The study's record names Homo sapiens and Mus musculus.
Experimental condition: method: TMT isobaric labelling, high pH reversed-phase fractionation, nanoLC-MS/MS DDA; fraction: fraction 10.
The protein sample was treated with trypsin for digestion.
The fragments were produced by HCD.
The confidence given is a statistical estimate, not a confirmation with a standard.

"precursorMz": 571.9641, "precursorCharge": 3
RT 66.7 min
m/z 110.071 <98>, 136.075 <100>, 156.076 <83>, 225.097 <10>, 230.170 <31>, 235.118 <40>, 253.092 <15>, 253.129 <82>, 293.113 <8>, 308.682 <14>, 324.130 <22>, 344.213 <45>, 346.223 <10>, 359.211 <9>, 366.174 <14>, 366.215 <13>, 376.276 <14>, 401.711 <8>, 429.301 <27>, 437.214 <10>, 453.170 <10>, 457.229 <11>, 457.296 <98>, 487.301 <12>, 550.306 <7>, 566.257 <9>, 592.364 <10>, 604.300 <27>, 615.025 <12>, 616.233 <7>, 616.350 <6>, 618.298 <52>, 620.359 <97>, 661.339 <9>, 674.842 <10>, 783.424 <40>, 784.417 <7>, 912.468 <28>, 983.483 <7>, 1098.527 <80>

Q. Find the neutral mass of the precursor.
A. With 1.00728 as the proton mass, (m/z − 1.00728) × 3 = 1712.870 Da.

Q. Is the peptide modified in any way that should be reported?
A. Yes. Mods: a TMT 6/10/11-plex tag on the N-terminus.

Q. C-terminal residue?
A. It is histidine (H).

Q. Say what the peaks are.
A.
| m/z | ion |
|---|---|
| 110.071 | H immonium |
| 136.075 | Y immonium |
| 156.076 | y1 |
| 225.097 | int(DH-CO) |
| 230.170 | cleaved tag |
| 235.118 | y2-H2O |
| 253.092 | int(DH) |
| 253.129 | y2 |
| 293.113 | int(YE) |
| 308.682 | y5 2+ |
| 324.130 | int(ADH) |
| 344.213 | b1 |
| 366.174 | int(DHI) |
| 366.215 | y3 |
| 401.711 | y7 2+ |
| 429.301 | a2 |
| 437.214 | int(ADHI) |
| 453.170 | int(EADH) |
| 457.229 | y8-H2O 2+ |
| 457.296 | b2 |
| 592.364 | a3 |
| 616.350 | y5 |
| 618.298 | b8 2+ |
| 620.359 | b3 |
| 674.842 | b9 2+ |
| 783.424 | b4 |
| 784.417 | y7-H2O |
| 912.468 | b5 |
| 1098.527 | b7 |

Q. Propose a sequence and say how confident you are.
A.
1. [+229.1629]-NIYYEADHILPH: 0.99

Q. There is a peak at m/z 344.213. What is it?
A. The peak at m/z 344.213 comes from b1, that is, the first residue (N), charge 1+.